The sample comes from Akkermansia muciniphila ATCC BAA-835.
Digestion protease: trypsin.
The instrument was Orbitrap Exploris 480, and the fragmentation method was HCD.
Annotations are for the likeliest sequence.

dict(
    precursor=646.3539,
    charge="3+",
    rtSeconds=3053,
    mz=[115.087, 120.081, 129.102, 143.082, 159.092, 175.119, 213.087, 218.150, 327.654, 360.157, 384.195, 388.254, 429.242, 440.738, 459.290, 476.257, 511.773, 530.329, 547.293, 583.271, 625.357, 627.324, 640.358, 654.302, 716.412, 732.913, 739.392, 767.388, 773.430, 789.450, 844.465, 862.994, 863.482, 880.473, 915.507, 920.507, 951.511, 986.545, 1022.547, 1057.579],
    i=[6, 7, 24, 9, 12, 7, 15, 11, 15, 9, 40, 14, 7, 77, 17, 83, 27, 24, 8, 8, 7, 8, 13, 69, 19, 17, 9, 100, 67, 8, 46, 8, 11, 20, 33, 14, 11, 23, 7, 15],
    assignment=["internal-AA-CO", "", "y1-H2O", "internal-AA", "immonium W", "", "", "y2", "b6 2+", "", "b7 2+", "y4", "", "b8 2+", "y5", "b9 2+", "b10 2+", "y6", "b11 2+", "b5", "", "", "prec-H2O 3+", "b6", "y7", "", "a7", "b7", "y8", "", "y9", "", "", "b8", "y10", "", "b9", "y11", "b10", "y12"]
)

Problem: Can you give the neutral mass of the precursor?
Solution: 1936.040 Da, i.e. (m/z − 1.00728) × 3.

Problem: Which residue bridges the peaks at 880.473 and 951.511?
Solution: For a gap of 71.038, the match is alanine (A), with residue mass 71.037.

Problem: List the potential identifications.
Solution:
#1 HMVTNALLAAAAGWAAGLAK, 99%

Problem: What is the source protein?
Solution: UDP-N-acetylmuramoyl-tripeptide--D-alanyl-D-alanine ligase (murF, B2UPL4), residues 284 to 303.

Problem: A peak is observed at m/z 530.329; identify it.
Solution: Assignment for m/z 530.329: y6, i.e. the last 6 residues (AAGLAK), charge 1+.

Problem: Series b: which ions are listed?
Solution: b5, b6, b7, b8, b9, b10 and b11.